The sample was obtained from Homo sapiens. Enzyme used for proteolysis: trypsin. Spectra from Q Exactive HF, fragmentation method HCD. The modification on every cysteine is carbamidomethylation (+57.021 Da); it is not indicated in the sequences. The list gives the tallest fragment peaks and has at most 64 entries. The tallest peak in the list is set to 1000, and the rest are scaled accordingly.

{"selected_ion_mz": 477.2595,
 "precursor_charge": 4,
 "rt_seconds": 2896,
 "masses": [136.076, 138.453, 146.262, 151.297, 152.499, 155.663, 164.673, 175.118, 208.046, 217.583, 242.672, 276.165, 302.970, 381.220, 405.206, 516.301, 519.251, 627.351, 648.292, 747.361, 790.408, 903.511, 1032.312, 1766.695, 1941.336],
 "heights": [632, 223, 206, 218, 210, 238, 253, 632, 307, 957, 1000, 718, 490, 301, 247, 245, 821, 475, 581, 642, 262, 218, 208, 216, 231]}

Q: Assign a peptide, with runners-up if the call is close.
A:
* RKGGLDYLKQVENETR	0.99

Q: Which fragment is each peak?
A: immonium Y = 136.076, y(1) = 175.118, y(2) = 276.165, y(3) = 405.206, b(9)(2+) = 516.301, y(4) = 519.251, b(6) = 627.351, y(5) = 648.292, y(6) = 747.361, b(7) = 790.408, b(8) = 903.511